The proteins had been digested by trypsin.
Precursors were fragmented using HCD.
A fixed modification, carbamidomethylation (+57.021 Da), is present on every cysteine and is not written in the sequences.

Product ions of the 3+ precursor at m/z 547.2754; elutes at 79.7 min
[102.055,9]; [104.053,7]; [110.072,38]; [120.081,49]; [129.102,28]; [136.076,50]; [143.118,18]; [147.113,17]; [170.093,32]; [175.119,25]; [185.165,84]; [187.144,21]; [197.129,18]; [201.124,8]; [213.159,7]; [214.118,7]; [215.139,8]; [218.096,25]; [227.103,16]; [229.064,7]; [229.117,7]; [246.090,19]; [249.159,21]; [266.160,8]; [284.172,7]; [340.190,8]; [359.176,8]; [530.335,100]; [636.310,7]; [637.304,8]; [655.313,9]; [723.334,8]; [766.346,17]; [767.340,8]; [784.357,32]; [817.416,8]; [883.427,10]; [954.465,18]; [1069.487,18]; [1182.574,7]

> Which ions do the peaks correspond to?
y1 +K (147.113) | y2 +H (284.172) | y5 +ENQ (655.313) | y6 +Q[Deamidated] (784.357) | y7 +V (883.427) | y8 +A (954.465) | y9 +D (1069.487) | y10 +L (1182.574) | b2 +LV (213.159) | y1-H2O (129.102) | y2-H2O (266.160) | y5-H2O (637.304) | y6-H2O (766.346) | y6-NH3 (767.340) | a2 (185.165) | internal NML (359.176) | imm(E) (102.055) | imm(M) (104.053) | imm(H) (110.072)

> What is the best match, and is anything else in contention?
LVNMLDAVQ[Deamidated]ENQHK, 95%

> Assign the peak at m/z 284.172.
The peak at m/z 284.172 comes from y2, that is, the last 2 residues (HK), charge 1+.